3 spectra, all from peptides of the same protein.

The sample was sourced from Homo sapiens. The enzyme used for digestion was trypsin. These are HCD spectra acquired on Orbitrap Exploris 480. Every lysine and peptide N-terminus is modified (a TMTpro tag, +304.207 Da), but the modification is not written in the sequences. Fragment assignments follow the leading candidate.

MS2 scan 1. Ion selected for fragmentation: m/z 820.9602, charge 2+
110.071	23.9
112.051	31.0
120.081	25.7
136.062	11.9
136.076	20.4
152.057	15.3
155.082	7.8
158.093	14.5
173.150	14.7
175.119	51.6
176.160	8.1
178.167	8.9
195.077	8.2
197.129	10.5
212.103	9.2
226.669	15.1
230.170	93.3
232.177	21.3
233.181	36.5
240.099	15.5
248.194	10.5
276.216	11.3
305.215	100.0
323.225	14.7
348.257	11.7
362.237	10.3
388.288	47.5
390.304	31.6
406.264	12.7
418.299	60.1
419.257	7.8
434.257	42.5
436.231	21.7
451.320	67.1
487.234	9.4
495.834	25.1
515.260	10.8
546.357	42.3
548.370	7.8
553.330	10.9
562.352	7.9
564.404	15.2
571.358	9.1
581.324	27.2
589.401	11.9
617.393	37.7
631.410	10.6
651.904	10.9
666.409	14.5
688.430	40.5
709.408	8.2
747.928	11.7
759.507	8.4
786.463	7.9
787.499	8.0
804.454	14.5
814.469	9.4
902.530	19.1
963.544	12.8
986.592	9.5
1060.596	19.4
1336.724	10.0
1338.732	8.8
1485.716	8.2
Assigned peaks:
- 451.320: y1+ +K
- 666.409: y4+ +AGS
- 963.544: y7+ +PAE
- 1060.596: y8+ +P
- 434.257: b1+ +E
- 581.324: b2+ +F
- 406.264: a1+
- 553.330: a2+
- 120.081: immonium F
- 305.215: tag ion
Best hit: EFPPAEAGSK (99%)

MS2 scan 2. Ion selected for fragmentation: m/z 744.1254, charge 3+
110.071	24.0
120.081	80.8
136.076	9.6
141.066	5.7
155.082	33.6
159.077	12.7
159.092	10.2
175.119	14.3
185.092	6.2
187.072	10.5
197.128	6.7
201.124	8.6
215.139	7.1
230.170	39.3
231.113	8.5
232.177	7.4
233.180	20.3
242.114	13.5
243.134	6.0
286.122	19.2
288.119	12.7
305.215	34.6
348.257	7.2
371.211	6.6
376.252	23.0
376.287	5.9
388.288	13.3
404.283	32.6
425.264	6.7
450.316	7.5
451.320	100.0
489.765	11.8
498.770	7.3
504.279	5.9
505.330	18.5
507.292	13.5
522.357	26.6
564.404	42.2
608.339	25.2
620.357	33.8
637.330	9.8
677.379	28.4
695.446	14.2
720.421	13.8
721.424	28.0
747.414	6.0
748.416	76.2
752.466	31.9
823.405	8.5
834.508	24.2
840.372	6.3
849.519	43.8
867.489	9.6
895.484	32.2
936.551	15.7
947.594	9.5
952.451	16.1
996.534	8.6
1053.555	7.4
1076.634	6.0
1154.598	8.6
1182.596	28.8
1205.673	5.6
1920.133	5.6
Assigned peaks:
- 451.320: y1+ +K
- 522.357: y2+ +A
- 376.252: b1+ +A
- 507.292: b2+ +M
- 608.339: b3+ +T
- 721.424: b4+ +I
- 834.508: b5+ +L
- 947.594: b6+ +L
- 1076.634: b7+ +E
- 1205.673: b8+ +E
- 505.330: y2-NH3+
- 348.257: a1+
- 305.215: tag ion
Best hit: AMTILLEEAKAK (99%)

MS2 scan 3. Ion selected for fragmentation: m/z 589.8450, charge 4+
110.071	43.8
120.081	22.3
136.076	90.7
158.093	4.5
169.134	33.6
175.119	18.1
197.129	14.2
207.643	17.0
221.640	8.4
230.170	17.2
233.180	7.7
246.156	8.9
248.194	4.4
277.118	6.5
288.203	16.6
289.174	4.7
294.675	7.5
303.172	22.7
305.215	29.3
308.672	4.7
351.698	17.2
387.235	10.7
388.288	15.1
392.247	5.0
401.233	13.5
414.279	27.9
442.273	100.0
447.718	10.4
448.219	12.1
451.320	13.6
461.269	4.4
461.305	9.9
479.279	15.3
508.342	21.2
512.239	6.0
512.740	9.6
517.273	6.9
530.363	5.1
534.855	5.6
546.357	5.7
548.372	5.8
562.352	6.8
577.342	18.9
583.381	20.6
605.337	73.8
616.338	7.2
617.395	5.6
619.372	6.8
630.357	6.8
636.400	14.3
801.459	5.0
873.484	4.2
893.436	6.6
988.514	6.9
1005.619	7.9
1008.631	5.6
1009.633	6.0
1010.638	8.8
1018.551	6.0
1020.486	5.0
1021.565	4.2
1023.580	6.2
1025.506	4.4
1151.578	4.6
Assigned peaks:
- 451.320: y1+ +K
- 508.342: y2+ +G
- 636.400: y3+ +Q
- 534.855: y4++ +K
- 583.381: y5++ +P
- 442.273: b1+ +H
- 221.640: b1++
- 605.337: b2+ +Y
- 303.172: b2++
- 351.698: b3++ +P
- 801.459: b4+ +V
- 401.233: b4++
- 619.372: y3-NH3+
- 414.279: a1+
- 577.342: a2+
- 169.134: internal PV-CO
- 197.129: internal PV
- 277.118: internal FE
- 530.363: internal PK
- 110.071: immonium H
- 120.081: immonium F
- 136.076: immonium Y
- 305.215: tag ion
Best hit: HYPVFENPKQGK (99%)

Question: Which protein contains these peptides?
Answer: Double-stranded RNA-specific adenosine deaminase (ADAR, P55265).

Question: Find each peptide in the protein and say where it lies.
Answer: EFPPAEAGSK (545-554), AMTILLEEAKAK (565-576), HYPVFENPKQGK (988-999).

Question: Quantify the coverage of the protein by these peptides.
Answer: They cover 3% of the protein, 34 of its 1226 residues.